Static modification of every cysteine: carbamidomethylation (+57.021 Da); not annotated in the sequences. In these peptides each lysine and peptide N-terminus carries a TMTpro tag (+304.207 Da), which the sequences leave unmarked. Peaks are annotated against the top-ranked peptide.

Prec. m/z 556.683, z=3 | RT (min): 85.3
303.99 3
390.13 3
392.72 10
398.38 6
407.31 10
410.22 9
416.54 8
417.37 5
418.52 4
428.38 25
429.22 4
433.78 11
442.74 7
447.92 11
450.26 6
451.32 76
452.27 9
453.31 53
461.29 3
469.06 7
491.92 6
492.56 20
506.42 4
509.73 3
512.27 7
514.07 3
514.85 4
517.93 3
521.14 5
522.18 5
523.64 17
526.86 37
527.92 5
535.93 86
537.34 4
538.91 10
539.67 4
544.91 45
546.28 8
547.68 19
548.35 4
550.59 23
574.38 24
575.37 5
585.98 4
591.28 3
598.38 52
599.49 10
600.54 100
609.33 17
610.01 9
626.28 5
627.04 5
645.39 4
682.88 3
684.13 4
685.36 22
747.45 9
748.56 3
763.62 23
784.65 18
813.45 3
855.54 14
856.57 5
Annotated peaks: 451.32 y1 | 598.38 y2 | 685.36 y3 | 813.45 y4 | 407.31 y4^2+ | 442.74 y5^2+ | 574.38 b3 | 784.65 b5 | 392.72 b5^2+ | 855.54 b6 | 428.38 b6^2+ | 492.56 b7^2+ | 535.93 b8^2+ | 609.33 b9^2+ | 433.78 y5-18^2+ | 538.91 y7-18^2+ | 526.86 b8-18^2+ | 600.54 b9-18^2+ | 452.27 y1 isotope | 575.37 b3 isotope | 599.49 y2 isotope | 856.57 b6 isotope
Leading candidate: GIVPLAQSFK (0.99)
Modified residues: only the fixed ones
Theoretical neutral mass: 1667.0267 Da
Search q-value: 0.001
Measured neutral mass: 1667.027 Da

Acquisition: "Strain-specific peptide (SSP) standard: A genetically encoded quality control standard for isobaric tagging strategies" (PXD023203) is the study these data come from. The sample is from Mus musculus. A TMTpro 16-plex reference sample built from liver proteomes of eight genetically divergent mouse strains serves as a standard to measure reporter-ion interference, using peptides carrying strain-specific missense variants. The same mixed standard was injected in triplicate with three acquisition methods (high-resolution MS2, SPS-MS3, real-time-search MS3), each with and without FAIMS ion mobility. The sample: material: liver; mixed channels: liver from 8 mouse strains (129S1/SvImJ, A/J, C57BL/6J, CAST/EiJ, NOD/ShiLtJ, NZO/HlLtJ, PWK/PhJ, WSB/EiJ). Cleavage enzyme: trypsin. Mass spectrometer: Orbitrap Eclipse. Fragmentation method: CID. Fragment masses are of low resolution, good to about 0.5 m/z.